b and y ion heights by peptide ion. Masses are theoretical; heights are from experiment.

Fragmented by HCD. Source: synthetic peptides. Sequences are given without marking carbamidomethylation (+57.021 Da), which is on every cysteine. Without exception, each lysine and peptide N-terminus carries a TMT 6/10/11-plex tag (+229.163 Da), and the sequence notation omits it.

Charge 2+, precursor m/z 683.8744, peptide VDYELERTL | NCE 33
132.102	40	y_1
233.150	240	y_2
329.239	330	b_1
389.251	380	y_3
444.266	999	b_2
518.293	70	y_4
567.803	829	b_7^2
607.329	140	b_3
618.327	230	b_8^2
631.377	290	y_5
736.371	529	b_4
760.420	50	y_6
849.456	230	b_5
923.483	440	y_7
978.498	230	b_6
1038.510	220	y_8

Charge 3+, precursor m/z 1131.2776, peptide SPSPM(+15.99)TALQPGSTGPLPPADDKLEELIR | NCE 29
175.119	71	y_1
317.202	285	b_1
501.287	214	b_3
565.361	428	y_7^2
622.874	428	y_8^2
812.959	999	y_12^2
846.423	71	b_6
917.460	143	b_7
918.027	143	y_14^2
946.538	214	y_15^2
997.062	71	y_16^2
1030.544	285	b_8
1117.615	642	y_19^2
1129.714	71	y_7
1158.603	785	b_9
1244.741	71	y_8
1527.858	143	y_11
1624.911	500	y_12
1767.915	71	b_16

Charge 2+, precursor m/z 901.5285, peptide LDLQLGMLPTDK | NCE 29
343.254	160	b_1
376.276	839	y_1
458.281	649	b_2
491.303	90	y_2
571.365	230	b_3
592.350	30	y_3
689.403	999	y_4
699.424	509	b_4
802.487	240	y_5
812.508	400	b_5
869.529	340	b_6
933.528	110	y_6
990.549	559	y_7
1000.570	490	b_7
1103.633	290	y_8
1113.654	639	b_8
1231.692	140	y_9
1311.754	30	b_10
1344.776	270	y_10
1426.781	360	b_11
1459.803	140	y_11

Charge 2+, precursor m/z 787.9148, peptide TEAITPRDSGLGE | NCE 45
148.060	80	y_1
205.082	160	y_2
318.166	20	y_3
331.218	260	b_1
460.260	699	b_2
499.795	30	b_7^2
531.298	999	b_3
557.309	40	b_8^2
629.335	20	b_10^2
644.382	679	b_4
714.388	20	b_12^2
733.348	30	y_7
745.429	480	b_5
830.400	260	y_8
842.482	30	b_6
931.448	60	y_9
1044.532	60	y_10
1115.569	200	y_11
1244.612	100	y_12